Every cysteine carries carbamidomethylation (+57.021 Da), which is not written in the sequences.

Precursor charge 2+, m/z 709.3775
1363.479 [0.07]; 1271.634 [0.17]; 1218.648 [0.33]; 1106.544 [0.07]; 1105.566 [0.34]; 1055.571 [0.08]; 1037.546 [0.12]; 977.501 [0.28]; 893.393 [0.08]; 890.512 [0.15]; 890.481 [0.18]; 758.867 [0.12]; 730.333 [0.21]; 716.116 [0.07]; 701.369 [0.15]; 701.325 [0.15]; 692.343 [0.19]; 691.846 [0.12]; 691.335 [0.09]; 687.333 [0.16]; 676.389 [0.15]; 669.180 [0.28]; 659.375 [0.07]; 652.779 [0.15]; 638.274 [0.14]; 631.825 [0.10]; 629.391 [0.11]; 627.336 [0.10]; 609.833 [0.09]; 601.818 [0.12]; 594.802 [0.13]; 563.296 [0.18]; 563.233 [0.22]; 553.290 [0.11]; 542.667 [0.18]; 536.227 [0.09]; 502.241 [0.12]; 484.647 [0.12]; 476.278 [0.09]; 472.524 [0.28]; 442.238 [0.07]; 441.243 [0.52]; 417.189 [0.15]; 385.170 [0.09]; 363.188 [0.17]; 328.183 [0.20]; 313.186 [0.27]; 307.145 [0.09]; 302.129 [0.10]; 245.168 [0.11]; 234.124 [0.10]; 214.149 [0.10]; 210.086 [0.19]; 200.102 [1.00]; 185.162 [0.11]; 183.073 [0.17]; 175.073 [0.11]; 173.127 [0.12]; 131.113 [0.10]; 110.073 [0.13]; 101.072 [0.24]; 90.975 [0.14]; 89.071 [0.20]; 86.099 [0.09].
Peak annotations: immonium L/I 86.099 | b2 200.102 | b3 313.186 | int DVL 328.183 | y3 363.188 | b4 441.243 | y4 476.278 | y10^2+ 553.290 | y5 563.296 | y11^2+ 609.833 | y6 676.389 | y8 890.481 | y9 977.501 | b10-H2O 1037.546 | b10 1055.571 | y10 1105.566 | y11 1218.648 | b12 1271.634
Sequence: AQLQSDVLSLSEK (very strong)
Modifications: none | Theoretical neutral mass: 1416.7460 Da | Intensity explained: 41% | Precursor neutral mass: 1416.740 Da | Order taken from the database: A1-Q2, D6-V7, S11-E12

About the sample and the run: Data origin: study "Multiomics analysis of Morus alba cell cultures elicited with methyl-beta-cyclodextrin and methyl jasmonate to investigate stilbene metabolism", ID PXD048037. Species of origin: Morus alba. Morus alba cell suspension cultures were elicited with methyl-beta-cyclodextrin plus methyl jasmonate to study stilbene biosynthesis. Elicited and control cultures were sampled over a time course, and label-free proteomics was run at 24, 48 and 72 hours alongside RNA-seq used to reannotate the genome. Experimental condition: material: suspension culture cells; extract: total protein, phenol extraction, tryptic digest; treatment: control (unelicited); time: 72 h. The proteins were cleaved with trypsin. Fragmentation by CID; spectra measured on 6550 iFunnel Q-TOF LC/MS.